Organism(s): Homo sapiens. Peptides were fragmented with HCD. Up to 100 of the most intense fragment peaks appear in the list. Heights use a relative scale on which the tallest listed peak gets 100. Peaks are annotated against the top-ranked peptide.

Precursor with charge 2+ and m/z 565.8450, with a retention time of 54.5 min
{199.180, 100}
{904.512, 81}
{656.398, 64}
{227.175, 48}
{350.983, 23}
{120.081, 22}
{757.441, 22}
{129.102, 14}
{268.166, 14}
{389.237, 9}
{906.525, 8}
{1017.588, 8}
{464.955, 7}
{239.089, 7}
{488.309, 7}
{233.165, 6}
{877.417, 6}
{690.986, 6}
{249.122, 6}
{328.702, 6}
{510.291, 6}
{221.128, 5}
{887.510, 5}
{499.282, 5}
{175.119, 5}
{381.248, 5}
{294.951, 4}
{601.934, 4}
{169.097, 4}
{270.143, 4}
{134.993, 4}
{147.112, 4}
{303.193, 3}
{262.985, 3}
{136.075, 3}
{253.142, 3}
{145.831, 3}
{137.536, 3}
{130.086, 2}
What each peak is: 199.180 is a2 | 904.512 is y8 | 656.398 is y6 | 227.175 is b2 | 120.081 is imm F | 757.441 is y7 | 129.102 is y1-H2O | 268.166 is internal PAV | 389.237 is y3 | 1017.588 is y9 | 488.309 is y4 | 249.122 is internal FT | 328.702 is y6^2+ | 510.291 is internal PAVLE | 221.128 is internal FT-CO | 381.248 is internal PAVL | 169.097 is internal PA | 270.143 is internal TPA | 147.112 is y1 | 130.086 is y1-NH3
Interpretation: ILFTPAVLEK, probability 0.99
Modified residues: none | Chemical formula: C55H91N11O14 | Calculated mass: 1129.6747 Da | From protein: Gamma-tubulin complex component 4 (TUBGCP4, Q9UGJ1) | Residues: 465-474 | Precursor neutral mass: 1129.675 Da | Stretches of unproven order: P5-A6, L8-E9